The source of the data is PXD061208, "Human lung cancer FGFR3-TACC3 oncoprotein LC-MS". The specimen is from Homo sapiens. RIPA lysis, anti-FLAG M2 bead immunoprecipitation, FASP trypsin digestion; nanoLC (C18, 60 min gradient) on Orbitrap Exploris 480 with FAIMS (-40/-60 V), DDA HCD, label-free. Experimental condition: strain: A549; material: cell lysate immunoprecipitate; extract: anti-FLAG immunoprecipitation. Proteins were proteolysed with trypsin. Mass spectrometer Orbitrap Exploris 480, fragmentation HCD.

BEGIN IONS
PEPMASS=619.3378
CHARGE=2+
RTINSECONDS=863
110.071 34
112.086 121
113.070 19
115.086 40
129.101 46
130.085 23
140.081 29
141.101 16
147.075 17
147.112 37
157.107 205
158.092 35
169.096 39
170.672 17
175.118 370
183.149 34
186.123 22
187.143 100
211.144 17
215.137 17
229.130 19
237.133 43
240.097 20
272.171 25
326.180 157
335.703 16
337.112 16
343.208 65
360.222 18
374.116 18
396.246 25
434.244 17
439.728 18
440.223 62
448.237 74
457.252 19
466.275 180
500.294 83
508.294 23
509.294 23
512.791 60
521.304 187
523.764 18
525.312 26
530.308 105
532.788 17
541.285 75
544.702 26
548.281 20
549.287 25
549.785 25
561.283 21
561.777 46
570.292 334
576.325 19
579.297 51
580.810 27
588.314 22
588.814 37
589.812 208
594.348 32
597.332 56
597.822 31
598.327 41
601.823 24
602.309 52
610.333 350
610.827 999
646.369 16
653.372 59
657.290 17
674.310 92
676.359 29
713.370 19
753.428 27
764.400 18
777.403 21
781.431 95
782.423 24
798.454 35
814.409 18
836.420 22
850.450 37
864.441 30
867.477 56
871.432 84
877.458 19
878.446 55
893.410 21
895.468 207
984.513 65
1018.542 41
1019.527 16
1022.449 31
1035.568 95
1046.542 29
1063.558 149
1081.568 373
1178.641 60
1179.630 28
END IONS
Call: RPLGTQQNPAR [high, 99%]
Modifications: none
Formula: C51H88N20O16
Monoisotopic mass: 1236.6687 Da
Precursor mass error: -6.2 ppm
Cleavages seen: 9 of 10
From protein: Collagen alpha-1(V) chain (COL5A1, P20908)
Position in protein: 1627-1637
Protein's organism: Homo sapiens
Fragment ions:
immonium R-NH3: 112.086
int PA-CO: 141.101
y1-H2O: 157.107
y1-NH3: 158.092
int PA: 169.096
y1: 175.118
int PL-CO: 183.149
int PL: 211.144
y2-NH3: 229.130
b2-NH3: 237.133
y3-NH3: 326.180
y3: 343.208
b8-NH3(2+): 439.728
y4-NH3: 440.223
b8(2+): 448.237
y4: 457.252
b5-NH3: 508.294
b10-NH3(2+): 523.764
b5: 525.312
y10(2+): 541.285
prec-H2O(2+): 610.333
prec-NH3(2+): 610.827
b6: 653.372
y6: 713.370
a7: 753.428
b7-NH3: 764.400
b7: 781.431
y7: 814.409
a8: 867.477
y8: 871.432
b8-H2O: 877.458
b8-NH3: 878.446
b8: 895.468
y9: 984.513
a10: 1035.568
b10-NH3: 1046.542
b10: 1063.558
y10: 1081.568